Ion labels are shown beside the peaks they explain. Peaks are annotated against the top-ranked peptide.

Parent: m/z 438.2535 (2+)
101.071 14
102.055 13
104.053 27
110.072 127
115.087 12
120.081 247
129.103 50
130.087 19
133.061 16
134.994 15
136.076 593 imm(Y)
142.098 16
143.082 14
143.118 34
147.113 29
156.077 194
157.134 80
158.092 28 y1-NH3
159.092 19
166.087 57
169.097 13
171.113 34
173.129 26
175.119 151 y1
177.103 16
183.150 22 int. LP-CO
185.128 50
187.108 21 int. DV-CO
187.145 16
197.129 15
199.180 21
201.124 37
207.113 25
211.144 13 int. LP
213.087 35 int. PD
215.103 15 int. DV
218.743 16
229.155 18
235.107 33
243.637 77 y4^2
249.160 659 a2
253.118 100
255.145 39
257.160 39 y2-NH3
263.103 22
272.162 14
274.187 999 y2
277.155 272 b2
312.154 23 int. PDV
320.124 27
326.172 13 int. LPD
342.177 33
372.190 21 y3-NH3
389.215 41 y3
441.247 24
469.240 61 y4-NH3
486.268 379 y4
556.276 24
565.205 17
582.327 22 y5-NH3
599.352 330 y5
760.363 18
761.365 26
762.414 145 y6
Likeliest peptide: LYLPDVR (confidence 0.99)
PTMs: none
Calculated monoisotopic mass: 874.4913 Da
Error: +1.4 ppm
Backbone bonds with an ion: 6 of 6
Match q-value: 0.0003

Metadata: Enzyme: trypsin. Data acquired on Q Exactive.